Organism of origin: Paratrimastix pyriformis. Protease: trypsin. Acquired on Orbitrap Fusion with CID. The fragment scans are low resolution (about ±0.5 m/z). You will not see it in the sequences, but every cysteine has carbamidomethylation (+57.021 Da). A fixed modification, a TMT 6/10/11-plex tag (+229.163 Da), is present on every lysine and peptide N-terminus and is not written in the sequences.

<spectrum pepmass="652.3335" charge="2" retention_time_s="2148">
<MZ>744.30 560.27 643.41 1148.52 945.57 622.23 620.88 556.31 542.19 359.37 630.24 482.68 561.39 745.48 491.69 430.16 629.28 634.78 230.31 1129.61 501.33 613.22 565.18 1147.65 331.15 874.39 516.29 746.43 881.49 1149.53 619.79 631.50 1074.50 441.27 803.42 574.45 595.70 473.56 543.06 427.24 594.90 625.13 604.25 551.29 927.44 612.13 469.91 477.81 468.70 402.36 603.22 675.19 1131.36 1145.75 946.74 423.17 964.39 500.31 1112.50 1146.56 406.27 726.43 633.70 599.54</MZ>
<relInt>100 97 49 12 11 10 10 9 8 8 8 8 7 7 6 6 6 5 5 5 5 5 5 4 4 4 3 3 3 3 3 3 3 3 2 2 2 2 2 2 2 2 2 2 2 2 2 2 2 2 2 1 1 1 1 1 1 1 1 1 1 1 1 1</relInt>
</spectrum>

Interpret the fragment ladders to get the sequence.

The precursor's neutral mass is 1302.652 Da, given m/z 652.3335 and charge 2+.

y series (read from the C-terminus; start 19.018, water plus a proton):
y 560.27: +541.25 = a gap that this step does not resolve
y 803.42: +243.15 = perhaps D + Q, or E + N, or G + W, or R + S (order unknown)
y 874.39: +70.97 = A
y 945.57: +71.18 = A
Whole peptide (MH+) minus the last y ion: 358.09 = E with the terminal +229.16

b ions read from the N-terminal end; the starting point is a proton (1.007):
b1 359.37: +358.36 = E with the terminal +229.16
b2 430.16: +70.79 = A
b3 501.33: +71.17 = A
b4 629.28: +127.95 = Q
b5 744.30: +115.02 = D
b6 881.49: +137.19 = H
b8 1129.61: +248.12 = perhaps F + T, or M(+15.99) + T (order unknown)
The last b ion falls 156.04 short of MH+ minus water, which corresponds to R

Reading, N- to C-terminus: EAAQDH[248.12 Da]R (unresolved stretches are given as masses).

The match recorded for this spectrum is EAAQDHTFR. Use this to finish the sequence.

The gap of 248.12 is TF, calculated 248.116.
Its calculated mass is 1302.652 Da, and the precursor gives 1302.652.

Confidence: confident
Ions assigned: 331.15 -> a1 | 359.37 -> b1 | 430.16 -> b2 | 501.33 -> b3 | 542.19 -> y4-H2O | 543.06 -> y4-H2O M+1 | 556.31 -> b8-H2O²⁺ | 560.27 -> y4 | 561.39 -> y4 M+1 | 629.28 -> b4 | 643.41 -> p-H2O²⁺ | 744.30 -> b5 | 745.48 -> b5 M+1 | 803.42 -> y6 | 874.39 -> y7 | 881.49 -> b6 | 927.44 -> y8-H2O | 945.57 -> y8 | 946.74 -> y8 M+1 | 1129.61 -> b8